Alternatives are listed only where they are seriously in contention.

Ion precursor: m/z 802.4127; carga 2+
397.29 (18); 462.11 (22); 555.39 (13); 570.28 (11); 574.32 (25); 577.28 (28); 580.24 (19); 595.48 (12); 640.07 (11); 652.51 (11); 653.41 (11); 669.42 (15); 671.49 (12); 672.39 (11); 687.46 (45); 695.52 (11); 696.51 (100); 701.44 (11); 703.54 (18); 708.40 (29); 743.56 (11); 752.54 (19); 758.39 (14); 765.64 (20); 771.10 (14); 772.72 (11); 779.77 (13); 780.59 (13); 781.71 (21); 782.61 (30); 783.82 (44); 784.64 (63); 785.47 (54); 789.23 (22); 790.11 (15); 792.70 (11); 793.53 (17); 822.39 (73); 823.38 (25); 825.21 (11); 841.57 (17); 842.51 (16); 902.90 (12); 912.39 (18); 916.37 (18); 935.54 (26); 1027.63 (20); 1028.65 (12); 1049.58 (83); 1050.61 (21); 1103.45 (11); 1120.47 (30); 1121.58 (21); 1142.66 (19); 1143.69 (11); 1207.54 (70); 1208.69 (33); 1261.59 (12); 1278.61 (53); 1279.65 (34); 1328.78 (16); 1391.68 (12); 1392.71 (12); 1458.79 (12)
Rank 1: VLIASANLNMDWEK - near certain, 99%
Elemental formula: C71H114N18O22S
Precursor error: +2.0 ppm
Intensity explained: 58%
Backbone bonds with an ion: 11 of 13
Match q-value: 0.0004
Measured neutral mass: 1602.811 Da
Peak annotations: 397.29 = b4; 462.11 = y3; 555.39 = b6; 577.28 = y4; 640.07 = y11^2; 652.51 = b7-17; 669.42 = b7; 696.51 = y12^2; 708.40 = y5; 782.61 = b8; 793.53 = parent-18^2; 822.39 = y6; 823.38 = y6 M+1; 935.54 = y7; 1027.63 = b10; 1028.65 = b10 M+1; 1049.58 = y8; 1050.61 = y8 M+1; 1103.45 = y9-17; 1120.47 = y9; 1121.58 = y9 M+1; 1142.66 = b11; 1143.69 = b11 M+1; 1207.54 = y10; 1208.69 = y10 M+1; 1261.59 = y11-17; 1278.61 = y11; 1279.65 = y11 M+1; 1328.78 = b12; 1391.68 = y12; 1392.71 = y12 M+1

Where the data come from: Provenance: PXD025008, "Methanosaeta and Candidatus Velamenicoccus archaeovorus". Sample conditions: run type: fraction series; organism: Methanosaeta and Candidatus Velamenicoccus archaeovorus (enrichment culture); material: cells; medium: methanogenic medium with limonene as carbon source; fraction: gel slice 01. The proteins underwent trypsin digestion. The instrument was LTQ Orbitrap Velos, and the fragmentation method was CID. MS2 resolution: low (0.5 m/z tolerance).